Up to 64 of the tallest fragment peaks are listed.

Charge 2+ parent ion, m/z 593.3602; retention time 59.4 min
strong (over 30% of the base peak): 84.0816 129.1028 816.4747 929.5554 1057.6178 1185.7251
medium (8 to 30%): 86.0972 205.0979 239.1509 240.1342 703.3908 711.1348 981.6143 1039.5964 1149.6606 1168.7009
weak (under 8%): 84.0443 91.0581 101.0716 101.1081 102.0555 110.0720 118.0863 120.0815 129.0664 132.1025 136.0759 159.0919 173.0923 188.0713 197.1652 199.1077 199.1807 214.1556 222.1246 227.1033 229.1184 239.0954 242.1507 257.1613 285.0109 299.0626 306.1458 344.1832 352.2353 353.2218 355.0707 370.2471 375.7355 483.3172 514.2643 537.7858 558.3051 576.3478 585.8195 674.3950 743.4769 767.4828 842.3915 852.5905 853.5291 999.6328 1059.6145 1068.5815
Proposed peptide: KQIIQRITW (confidence 99%)
Modifications: none; Formula: C55H92N16O13; Theoretical neutral mass: 1184.7030 Da; Protein: Dual serine/threonine and tyrosine protein kinase (DSTYK, Q6XUX3); Organism: Homo sapiens; Measured neutral mass: 1184.706 Da
Fragment ions: 84.0443 Imm-Q-NH3, 84.0816 Imm-K-NH3, 86.0972 Imm-L/I, 101.0716 Imm-Q, 101.1081 a1, 159.0919 Imm-W, 205.0979 y1, 214.1556 QI-CO internal, 239.1509 b2-H2O, 240.1342 b2-NH3, 242.1507 QI internal, 257.1613 b2, 306.1458 y2, 352.2353 b3-H2O, 353.2218 b3-NH3, 370.2471 b3, 375.7355 b6-NH3²⁺, 558.3051 y4-NH3, 703.3908 y5, 816.4747 y6, 929.5554 y7, 981.6143 b8, 1057.6178 y8

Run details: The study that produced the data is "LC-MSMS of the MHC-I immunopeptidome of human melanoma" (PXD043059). Species: Homo sapiens. Sample conditions: extract: MHC class I immunoprecipitated peptides. These peptides were analyzed without prior protease digestion. Run on orbitrap.